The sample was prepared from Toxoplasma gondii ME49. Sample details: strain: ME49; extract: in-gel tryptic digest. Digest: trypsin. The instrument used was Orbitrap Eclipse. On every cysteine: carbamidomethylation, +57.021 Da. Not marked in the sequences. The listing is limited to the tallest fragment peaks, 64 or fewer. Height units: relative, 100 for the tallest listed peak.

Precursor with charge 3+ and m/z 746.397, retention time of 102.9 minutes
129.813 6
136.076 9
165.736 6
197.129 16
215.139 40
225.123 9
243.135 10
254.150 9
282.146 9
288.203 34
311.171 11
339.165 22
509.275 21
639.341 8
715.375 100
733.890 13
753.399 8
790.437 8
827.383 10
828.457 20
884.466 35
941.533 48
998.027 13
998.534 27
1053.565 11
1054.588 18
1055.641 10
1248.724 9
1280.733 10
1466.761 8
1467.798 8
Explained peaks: y2 +LR 288.203 | y6 715.375 | y7 +I 828.457 | y8 +L 941.533 | y11 +GHI 1248.724 | y13 +SM 1466.761 | y13++ 733.890 | y14++ +L 790.437 | y16++ +GM 884.466 | y19++ +GGL 998.027 | y20++ +L 1054.588 | b2 +EL 243.135 | b2-H2O 225.123 | b3-H2O 282.146 | b4-H2O 339.165 | b6-H2O 509.275 | b8-H2O 753.399 | a2 215.139 | y19++ isotope 998.534
Peptide candidates:
1. ELGGLGMLSMGHILIPQSDLR (0.99)
Formula: C97H165N27O29S2 | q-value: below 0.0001 | Protein: Pre-mRNA processing splicing factor PRP8 (PRP8, A0A125YYU2) | Position in protein: 1523-1543 | Species: Toxoplasma gondii | Order not shown by the fragments: G3-L5, G6-M7, S9-M10, G11-I13, P16-D19, L20-R21